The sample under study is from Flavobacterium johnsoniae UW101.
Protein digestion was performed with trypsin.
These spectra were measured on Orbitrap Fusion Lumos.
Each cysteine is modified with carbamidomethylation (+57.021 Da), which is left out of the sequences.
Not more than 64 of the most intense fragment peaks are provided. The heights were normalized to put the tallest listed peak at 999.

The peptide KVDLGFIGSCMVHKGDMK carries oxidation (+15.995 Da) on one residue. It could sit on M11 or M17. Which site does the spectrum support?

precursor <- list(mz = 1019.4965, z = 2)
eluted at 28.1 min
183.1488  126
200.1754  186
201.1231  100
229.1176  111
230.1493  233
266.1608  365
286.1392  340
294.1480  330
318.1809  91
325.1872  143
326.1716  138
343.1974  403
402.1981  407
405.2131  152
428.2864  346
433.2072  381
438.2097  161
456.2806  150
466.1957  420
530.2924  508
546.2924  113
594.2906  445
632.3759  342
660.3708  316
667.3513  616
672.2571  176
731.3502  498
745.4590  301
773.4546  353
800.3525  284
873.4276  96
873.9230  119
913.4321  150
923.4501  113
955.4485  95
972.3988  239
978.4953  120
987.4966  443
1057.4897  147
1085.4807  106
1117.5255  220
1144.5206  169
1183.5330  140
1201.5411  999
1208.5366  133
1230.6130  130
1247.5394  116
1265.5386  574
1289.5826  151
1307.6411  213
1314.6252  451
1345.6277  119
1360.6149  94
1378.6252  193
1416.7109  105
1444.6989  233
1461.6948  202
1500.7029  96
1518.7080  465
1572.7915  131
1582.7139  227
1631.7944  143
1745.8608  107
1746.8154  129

The modification resides on M17; written in full, KVDLGFIGSCMVHKGDM[+15.9949]K. The modification must be on M17, not on M11, to fit y4 at 466.1957, y5 at 594.2906 and y6 at 731.3502.

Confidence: confident
Fragment matches: a2 at 200.1754, y2-64 at 230.1493, internal DLG at 286.1392, y2 at 294.1480, internal LGF at 318.1809, b3-18 at 325.1872, b3-17 at 326.1716, b3 at 343.1974, y4-64 at 402.1981, internal FIGS at 405.2131, a4 at 428.2864, internal DLGF at 433.2072, internal HKGD at 438.2097, b4 at 456.2806, y4 at 466.1957, y5-64 at 530.2924, y5 at 594.2906, a6 at 632.3759, b6 at 660.3708, y6-64 at 667.3513, y6 at 731.3502, a7 at 745.4590, b7 at 773.4546, y17-64^2 at 923.4501, y17^2 at 955.4485, parent-64^2 at 987.4966, y9-64 at 1057.4897, y10-64 at 1144.5206, y11-64 at 1201.5411, y11-18 at 1247.5394, y11 at 1265.5386, b12 at 1307.6411, y12-64 at 1314.6252, y12-18 at 1360.6149, y12 at 1378.6252, a13 at 1416.7109, b13 at 1444.6989, y13-64 at 1461.6948, y14-64 at 1518.7080, b14 at 1572.7915, y14 at 1582.7139, y15-64 at 1631.7944